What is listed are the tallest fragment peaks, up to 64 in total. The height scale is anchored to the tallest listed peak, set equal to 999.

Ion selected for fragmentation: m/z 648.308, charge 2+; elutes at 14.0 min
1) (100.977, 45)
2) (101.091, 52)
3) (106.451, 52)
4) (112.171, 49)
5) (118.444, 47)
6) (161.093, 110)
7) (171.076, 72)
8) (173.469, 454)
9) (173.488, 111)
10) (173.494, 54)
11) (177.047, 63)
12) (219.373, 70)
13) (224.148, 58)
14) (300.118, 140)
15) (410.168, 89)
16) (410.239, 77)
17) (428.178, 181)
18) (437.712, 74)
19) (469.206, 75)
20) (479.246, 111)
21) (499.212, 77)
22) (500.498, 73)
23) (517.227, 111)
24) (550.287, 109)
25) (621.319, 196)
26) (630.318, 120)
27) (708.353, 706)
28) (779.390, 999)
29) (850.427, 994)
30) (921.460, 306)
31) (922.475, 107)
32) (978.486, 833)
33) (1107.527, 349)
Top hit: TSEGAAASAASSASK (0.99)
Elemental formula: C50H86N16O24
Theoretical neutral mass: 1294.6001 Da
Intensity explained: 76%
Bonds covered: 9 of 14
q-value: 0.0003
Protein match: Transaltion initiation factor (sce3, B6K480)
Location: 228-242
Organism: Schizosaccharomyces japonicus
Measured neutral mass: 1294.601 Da
Ions assigned:
a2 161.093
b2-H2O 171.076
b3-H2O 300.118
b5-H2O 428.178
y5 479.246
b6-H2O 499.212
b6 517.227
y6 550.287
y7 621.319
y8 708.353
y9 779.390
y10 850.427
y11 921.460
y12 978.486
y13 1107.527

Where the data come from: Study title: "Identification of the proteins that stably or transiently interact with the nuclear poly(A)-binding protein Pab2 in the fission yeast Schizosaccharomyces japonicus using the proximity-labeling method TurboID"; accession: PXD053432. This sample is of Schizosaccharomyces japonicus origin. Sample details: material: vegetative cells; genotype: Pab2-TurboID fusion; treatment: bait: Pab2-TurboID proximity labeling; extract: streptavidin enrichment of biotinylated proteins. Proteins were proteolysed with trypsin. Peptides were fragmented with HCD and the spectra were recorded on Orbitrap Fusion.